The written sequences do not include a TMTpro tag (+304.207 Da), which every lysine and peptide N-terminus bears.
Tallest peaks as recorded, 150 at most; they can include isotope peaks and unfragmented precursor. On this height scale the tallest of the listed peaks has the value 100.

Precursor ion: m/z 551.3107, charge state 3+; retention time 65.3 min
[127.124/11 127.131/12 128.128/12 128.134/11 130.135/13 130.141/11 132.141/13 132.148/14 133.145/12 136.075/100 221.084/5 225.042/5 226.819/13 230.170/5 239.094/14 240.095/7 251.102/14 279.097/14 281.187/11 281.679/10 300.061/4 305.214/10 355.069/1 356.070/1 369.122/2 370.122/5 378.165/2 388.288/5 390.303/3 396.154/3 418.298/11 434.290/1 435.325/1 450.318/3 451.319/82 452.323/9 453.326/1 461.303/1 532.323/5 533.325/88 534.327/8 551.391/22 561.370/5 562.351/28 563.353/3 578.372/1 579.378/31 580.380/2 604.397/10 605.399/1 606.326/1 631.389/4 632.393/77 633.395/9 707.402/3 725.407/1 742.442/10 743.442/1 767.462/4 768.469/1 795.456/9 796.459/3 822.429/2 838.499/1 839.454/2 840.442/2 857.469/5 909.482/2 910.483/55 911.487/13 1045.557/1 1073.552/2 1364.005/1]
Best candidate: LDVYDYQK
Confidence: 99%
Mods: only the fixed ones | Chemical formula: C64[13C]14H120N12[15N]4O22 | Calculated monoisotopic mass: 1650.9114 Da | Mass error: -0.7 ppm | Share of listed intensity explained: 85% | Cleavages seen: 7 of 7 | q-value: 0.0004 | Taxon: Bdellovibrio bacteriovorus
Fragment annotation: y1 = 451.319; y2 = 579.378; y3 = 742.442; y4 = 857.469; b1 = 418.298; b2 = 533.325; b3 = 632.393; b4 = 795.456; b5 = 910.483; b6 = 1073.552; y1-NH3 = 434.290; y2-H2O = 561.370; y2-NH3 = 562.351; y2-NH3 2+ = 281.679; y4-H2O = 839.454; y4-NH3 = 840.442; a1 = 390.303; a3 = 604.397; a4 = 767.462; a6 = 1045.557; internal-YD-CO = 251.102; internal-YD = 279.097; internal-DVY = 378.165; imm. Y = 136.075; whole tag = 305.214; tag reporter = 127.124; tag reporter = 127.131; tag reporter = 128.128; tag reporter = 128.134; tag reporter = 130.135; tag reporter = 130.141; tag reporter = 132.141; tag reporter = 132.148; tag reporter = 133.145; y1 isotope = 452.323; y1 2nd isotope = 453.326; b2 isotope = 534.327; y2-NH3 isotope = 563.353; y2 isotope = 580.380; a3 isotope = 605.399; b3 isotope = 633.395; y3 isotope = 743.442; a4 isotope = 768.469; b4 isotope = 796.459; b5 isotope = 911.487

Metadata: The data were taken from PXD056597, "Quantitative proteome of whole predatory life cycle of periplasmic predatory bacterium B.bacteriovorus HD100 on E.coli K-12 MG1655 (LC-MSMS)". Species: Bdellovibrio bacteriovorus HD100. Recorded for this sample: strain: HD100 and K-12 MG1655; material: cell pellet; genotype: wild type; medium: Ca/HEPES buffer. Digestion: trypsin. Acquired on Orbitrap Fusion Lumos.